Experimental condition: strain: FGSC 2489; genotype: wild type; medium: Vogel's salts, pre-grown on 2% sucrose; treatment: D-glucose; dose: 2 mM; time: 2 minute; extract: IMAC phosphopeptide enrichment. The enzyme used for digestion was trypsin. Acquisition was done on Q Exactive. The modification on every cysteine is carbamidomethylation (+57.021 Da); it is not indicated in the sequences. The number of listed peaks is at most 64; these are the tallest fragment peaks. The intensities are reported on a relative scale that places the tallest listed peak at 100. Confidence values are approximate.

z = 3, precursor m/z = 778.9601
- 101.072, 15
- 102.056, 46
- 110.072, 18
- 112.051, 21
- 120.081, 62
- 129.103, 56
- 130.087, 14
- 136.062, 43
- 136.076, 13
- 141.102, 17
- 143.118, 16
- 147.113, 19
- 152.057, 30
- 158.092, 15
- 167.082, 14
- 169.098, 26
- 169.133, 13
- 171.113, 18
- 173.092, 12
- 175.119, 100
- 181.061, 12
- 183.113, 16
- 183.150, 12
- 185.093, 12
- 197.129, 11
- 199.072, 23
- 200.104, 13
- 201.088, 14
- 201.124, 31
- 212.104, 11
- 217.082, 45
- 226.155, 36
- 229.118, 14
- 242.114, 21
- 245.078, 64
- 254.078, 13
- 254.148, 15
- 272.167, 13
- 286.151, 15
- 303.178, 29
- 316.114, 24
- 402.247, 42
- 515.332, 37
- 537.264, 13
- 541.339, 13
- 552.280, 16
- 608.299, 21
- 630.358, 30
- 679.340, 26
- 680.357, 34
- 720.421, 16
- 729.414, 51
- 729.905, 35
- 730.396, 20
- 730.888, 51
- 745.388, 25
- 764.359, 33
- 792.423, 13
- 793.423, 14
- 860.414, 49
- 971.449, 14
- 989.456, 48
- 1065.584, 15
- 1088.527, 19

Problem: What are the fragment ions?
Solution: 175.119 y_1, 303.178 y_2, 402.247 y_3, 515.332 y_4, 630.358 y_5, 745.388 y_6, 860.414 y_7, 989.456 y_8, 1088.527 y_9, 245.078 b_2, 316.114 b_3, 158.092 y_1-NH3, 286.151 y_2-NH3, 971.449 y_8-H2O, 217.082 a_2, 101.072 Imm-Q, 102.056 Imm-E, 120.081 Imm-F

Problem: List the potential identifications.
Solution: DEAEDES[Phospho]DFEVEDDDIVQR
Estimated probability: 99%
Could also be: none found

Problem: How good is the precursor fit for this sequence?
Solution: Theoretical m/z = 778.9638, thus error = -4.8 ppm.

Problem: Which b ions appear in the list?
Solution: b2 and b3.

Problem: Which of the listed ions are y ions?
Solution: y1, y2, y3, y4, y5, y6, y7, y8 and y9.